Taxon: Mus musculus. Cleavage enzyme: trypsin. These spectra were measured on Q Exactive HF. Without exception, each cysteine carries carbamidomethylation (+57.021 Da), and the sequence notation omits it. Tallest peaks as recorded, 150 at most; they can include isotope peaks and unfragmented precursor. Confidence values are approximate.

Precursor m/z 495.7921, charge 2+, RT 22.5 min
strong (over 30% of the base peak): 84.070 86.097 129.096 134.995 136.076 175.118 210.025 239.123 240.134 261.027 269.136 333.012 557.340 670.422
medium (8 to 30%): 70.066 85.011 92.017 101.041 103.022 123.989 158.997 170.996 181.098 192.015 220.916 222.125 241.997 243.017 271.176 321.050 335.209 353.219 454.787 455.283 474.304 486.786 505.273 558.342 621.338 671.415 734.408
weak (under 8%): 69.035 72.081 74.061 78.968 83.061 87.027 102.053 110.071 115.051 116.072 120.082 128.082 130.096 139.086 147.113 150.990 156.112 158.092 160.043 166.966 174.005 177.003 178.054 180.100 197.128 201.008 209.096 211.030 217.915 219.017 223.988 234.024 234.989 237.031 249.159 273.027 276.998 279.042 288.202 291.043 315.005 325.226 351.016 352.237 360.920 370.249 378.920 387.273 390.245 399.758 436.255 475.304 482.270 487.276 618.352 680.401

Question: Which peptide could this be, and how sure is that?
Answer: QKIM(ox)SVIR
Assignment confidence: high
Not ruled out: none

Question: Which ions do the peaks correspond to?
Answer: y1 175.118; b2-NH3 240.134; y5-CH4SO 557.340; imm. L/I 86.097; y6-CH4SO 670.422; y4 474.304; y5 621.338; p-H2O++ 486.786; b3-NH3 353.219; y5-CH4SO 13C 558.342; y2-NH3 271.176; y1-NH3 158.092; imm. V 72.081; p-NH3++ 487.276; y2 288.202; y3 387.273; y4 13C 475.304; b3 370.249; b3-H2O 352.237

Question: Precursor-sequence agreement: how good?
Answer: The m/z should be 495.7919 in theory, so the error is +0.5 ppm.

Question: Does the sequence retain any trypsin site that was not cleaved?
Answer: The chain stayed uncut after K2, which makes 1.

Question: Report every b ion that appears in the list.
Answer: b3.